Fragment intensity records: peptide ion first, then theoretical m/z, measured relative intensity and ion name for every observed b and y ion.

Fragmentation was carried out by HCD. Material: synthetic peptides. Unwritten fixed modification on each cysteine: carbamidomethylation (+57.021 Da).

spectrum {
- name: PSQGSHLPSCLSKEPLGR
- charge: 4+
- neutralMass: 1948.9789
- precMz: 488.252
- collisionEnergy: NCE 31
  175.119; 5 [y1]
  185.092; 9 [b2]
  221.642; 12 [y4++]
  232.140; 9 [y2]
  297.635; 45 [b6++]
  313.151; 2 [b3]
  345.224; 8 [y3]
  350.211; 2 [y6++]
  354.177; 10 [b7++]
  370.172; 2 [b4]
  393.727; 2 [y7++]
  415.220; 9 [y11+++]
  442.277; 78 [y4]
  446.220; 3 [b9++]
  450.269; 2 [y8++]
  457.204; 6 [b5]
  498.601; 3 [y13+++]
  503.577; 2 [b14+++]
  526.235; 5 [b10++]
  530.284; 12 [y9++]
  546.619; 3 [y15+++]
  571.320; 27 [y5]
  573.800; 17 [y10++]
  582.777; 2 [b11++]
  594.263; 43 [b6]
  618.316; 25 [y17+++]
  622.327; 100 [y11++]
  626.293; 2 [b12++]
  678.869; 9 [y12++]
  690.340; 2 [b13++]
  699.415; 15 [y6]
  707.347; 11 [b7]
  747.398; 3 [y13++]
  786.447; 28 [y7]
  803.388; 2 [b15++]
  819.425; 5 [y15++]
  899.531; 7 [y8]
  1051.463; 2 [b10]
  1059.562; 4 [y9]
  1146.594; 4 [y10]
  1243.646; 4 [y11]
}

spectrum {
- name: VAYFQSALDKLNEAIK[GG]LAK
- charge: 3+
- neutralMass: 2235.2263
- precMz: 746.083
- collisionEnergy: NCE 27
  147.113; 8 [y1]
  171.113; 37 [b2]
  218.150; 8 [y2]
  331.234; 6 [y3]
  334.176; 38 [b3]
  481.245; 9 [b4]
  557.335; 2 [y9++]
  562.293; 3 [b10++]
  573.372; 17 [y4]
  609.303; 8 [b5]
  621.382; 8 [y10++]
  675.856; 3 [b12++]
  678.896; 13 [y11++]
  686.456; 11 [y5]
  696.335; 4 [b6]
  735.438; 20 [y12++]
  757.493; 17 [y6]
  767.372; 3 [b7]
  770.956; 31 [y13++]
  814.473; 100 [y14++]
  832.438; 2 [b15++]
  878.502; 77 [y15++]
  880.456; 3 [b8]
  952.036; 98 [y16++]
  1000.579; 16 [y8]
  1033.568; 88 [y17++]
  1069.086; 35 [y18++]
  1113.663; 7 [y9]
}

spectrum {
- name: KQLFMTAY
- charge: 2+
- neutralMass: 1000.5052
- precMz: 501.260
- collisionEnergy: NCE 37
  182.081; 100 [y1]
  253.118; 18 [y2]
  257.161; 6 [b2]
  370.245; 11 [b3]
  517.313; 20 [b4]
  648.354; 11 [b5]
  749.401; 7 [b6]
  820.439; 4 [b7]
}

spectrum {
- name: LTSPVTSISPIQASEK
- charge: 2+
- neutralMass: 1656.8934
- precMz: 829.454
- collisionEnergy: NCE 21
  147.113; 1 [y1]
  215.139; 3 [b2]
  302.171; 1 [b3]
  363.187; 5 [y3]
  434.225; 5 [y4]
  498.292; 10 [b5]
  562.283; 3 [y5]
  580.812; 1 [y11++]
  599.340; 7 [b6]
  678.872; 100 [y13++]
  686.372; 5 [b7]
  722.388; 72 [y14++]
  772.420; 21 [y7]
  772.912; 4 [y15++]
  799.456; 11 [b8]
  859.452; 55 [y8]
  886.488; 5 [b9]
  972.536; 16 [y9]
  1059.568; 22 [y10]
  1096.625; 2 [b11]
  1160.616; 25 [y11]
  1224.683; 2 [b12]
  1259.684; 3 [y12]
  1295.721; 2 [b13]
  1356.737; 11 [y13]
  1443.769; 4 [y14]
}

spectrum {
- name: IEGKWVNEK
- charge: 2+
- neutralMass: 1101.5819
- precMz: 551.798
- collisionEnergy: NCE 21
  147.113; 11 [y1]
  243.134; 47 [b2]
  276.155; 2 [y2]
  300.155; 2 [b3]
  390.198; 8 [y3]
  428.250; 10 [b4]
  430.735; 100 [y7++]
  489.267; 8 [y4]
  495.256; 36 [y8++]
  614.330; 6 [b5]
  675.346; 38 [y5]
  713.398; 7 [b6]
  827.441; 2 [b7]
  860.462; 83 [y7]
  956.484; 7 [b8]
  989.505; 10 [y8]
}